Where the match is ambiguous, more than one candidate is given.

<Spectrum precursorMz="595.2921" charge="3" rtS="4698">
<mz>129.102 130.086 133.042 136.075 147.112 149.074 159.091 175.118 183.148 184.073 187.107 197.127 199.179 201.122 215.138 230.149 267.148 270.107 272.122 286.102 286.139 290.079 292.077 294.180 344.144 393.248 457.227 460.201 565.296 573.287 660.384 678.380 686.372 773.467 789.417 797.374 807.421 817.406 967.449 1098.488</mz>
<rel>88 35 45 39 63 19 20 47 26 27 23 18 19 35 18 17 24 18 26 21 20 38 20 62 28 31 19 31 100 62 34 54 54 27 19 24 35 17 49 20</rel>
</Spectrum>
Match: TKDDIIMC[+57.0215]EIGDVFK
Confidence in the match: 0.99
Modified residues: carbamidomethylation on C8 | Molecular formula: C77H126N18O26S2 | Calculated mass: 1782.8532 Da | Share of listed intensity explained: 69% | Bond coverage: 11 of 14 | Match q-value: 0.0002 | Order taken from the database: T1-K2, G11-D12
Fragment ions:
y1-H2O	129.102
y1-NH3	130.086
immonium C(cam)	133.042
y1	147.112
y3^2+	197.127
b2	230.149
internal-GDV	272.122
internal-IGD	286.139
internal-C[+57.0215]E	290.079
internal-MC[+57.0215]	292.077
y2	294.180
internal-DDI	344.144
y3	393.248
internal-DDII	457.227
b4	460.201
y5	565.296
b5	573.287
y6	678.380
b6	686.372
y7-H2O	789.417
y7	807.421
b7	817.406
y8	967.449
y9	1098.488

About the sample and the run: The material is from Sus scrofa domesticus. Experimental condition: material: heart tissue (left ventricle); treatment: control (normobaric ventilation); extract: Triton X-100 insoluble pellet (myofilaments). The enzyme used for digestion was trypsin. Instrument: Q Exactive, HCD.